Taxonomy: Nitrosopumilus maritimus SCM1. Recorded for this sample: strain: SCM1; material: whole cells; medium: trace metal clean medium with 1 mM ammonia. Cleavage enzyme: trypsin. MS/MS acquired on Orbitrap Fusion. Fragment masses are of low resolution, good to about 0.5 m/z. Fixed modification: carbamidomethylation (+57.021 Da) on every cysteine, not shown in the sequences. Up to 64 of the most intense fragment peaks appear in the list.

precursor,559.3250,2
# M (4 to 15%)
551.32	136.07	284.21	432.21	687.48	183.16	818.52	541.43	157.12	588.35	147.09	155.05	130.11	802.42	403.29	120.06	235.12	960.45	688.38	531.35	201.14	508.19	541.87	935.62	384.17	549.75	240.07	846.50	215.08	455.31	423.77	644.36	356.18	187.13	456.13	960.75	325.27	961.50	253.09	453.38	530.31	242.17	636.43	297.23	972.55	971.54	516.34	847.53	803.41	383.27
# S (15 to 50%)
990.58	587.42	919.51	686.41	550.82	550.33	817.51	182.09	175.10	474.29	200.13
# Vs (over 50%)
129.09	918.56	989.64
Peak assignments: 175.10 = y1; 403.29 = y3; 474.29 = y4; 587.42 = y5; 686.41 = y6; 817.51 = y7; 918.56 = y8; 989.64 = y9; 200.13 = b2; 432.21 = b4; 531.35 = b5; 644.36 = b6; 157.12 = y1-H2O; 971.54 = y9-H2O; 972.55 = y9-NH3; 182.09 = b2-H2O; 284.21 = b3-NH3; 550.82 = parent-H2O(2+); 588.35 = y5 iso1; 687.48 = y6 iso1; 818.52 = y7 iso1; 919.51 = y8 iso1; 990.58 = y9 iso1
Proposed sequence: KATMVLAVER
How sure: 0.99
Molecular formula: C48H88N14O14S
Explained intensity: 58%
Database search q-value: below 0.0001
Source protein: Glutamate dehydrogenase (Nmar_1312, A9A2G9)
Location: 403-412
Organism: Nitrosopumilus maritimus
Order not shown by the fragments: V8-E9